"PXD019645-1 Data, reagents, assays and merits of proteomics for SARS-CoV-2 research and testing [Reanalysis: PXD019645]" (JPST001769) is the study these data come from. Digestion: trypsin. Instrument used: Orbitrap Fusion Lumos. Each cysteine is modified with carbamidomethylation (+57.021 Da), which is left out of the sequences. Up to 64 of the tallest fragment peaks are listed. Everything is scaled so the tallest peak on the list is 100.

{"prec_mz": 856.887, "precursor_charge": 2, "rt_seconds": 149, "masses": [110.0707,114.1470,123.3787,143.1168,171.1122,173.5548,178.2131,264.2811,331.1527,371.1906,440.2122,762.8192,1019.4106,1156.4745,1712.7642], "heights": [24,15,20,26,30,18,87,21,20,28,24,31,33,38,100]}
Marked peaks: 1019.4106 -> y9, 1156.4745 -> y10 +H, 171.1122 -> b2 +AV, 371.1906 -> b4 +EA, 762.8192 -> y14-H2O++, 440.2122 -> b5-H2O, 143.1168 -> a2, 1712.7642 -> parent, 110.0707 -> Imm-H
Best match: AVEASVHSSNAHCTDK
Certainty: highly likely, 90%
Modifications: only the fixed ones; Molecular formula: C68H109N23O27S; Monoisotopic mass: 1711.7584 Da; Intensity explained: 65%; Bonds covered: 4 of 15; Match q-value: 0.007; Measured neutral mass: 1711.759 Da; Order not fixed by the main ion series: A1-V2, E3-A4, S5-V6, S8-K16